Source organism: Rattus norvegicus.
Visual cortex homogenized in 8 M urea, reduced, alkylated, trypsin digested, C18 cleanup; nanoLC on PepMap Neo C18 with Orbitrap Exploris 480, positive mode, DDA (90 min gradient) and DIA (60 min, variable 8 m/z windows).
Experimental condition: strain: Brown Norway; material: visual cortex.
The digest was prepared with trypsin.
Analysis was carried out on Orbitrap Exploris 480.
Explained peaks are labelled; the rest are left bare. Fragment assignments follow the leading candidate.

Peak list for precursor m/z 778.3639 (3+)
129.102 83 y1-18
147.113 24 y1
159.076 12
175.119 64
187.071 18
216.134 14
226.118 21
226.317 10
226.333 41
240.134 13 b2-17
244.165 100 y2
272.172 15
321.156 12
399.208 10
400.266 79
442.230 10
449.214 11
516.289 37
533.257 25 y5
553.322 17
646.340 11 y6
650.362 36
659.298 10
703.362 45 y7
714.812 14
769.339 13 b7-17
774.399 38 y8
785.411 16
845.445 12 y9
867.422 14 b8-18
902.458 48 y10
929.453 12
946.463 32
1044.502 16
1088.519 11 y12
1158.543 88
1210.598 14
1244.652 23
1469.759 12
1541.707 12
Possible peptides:
1. QKEDVEGVGTSDGEGAAGLSSDPK (90%)
Mods: none
Precursor error: +1.4 ppm
Matched intensity: 40%
Backbone bonds with an ion: 9 of 23
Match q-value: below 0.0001
Neutral mass: 2332.070 Da
Residues the ladder does not order: Q1-D12, G13-E14, S20-D22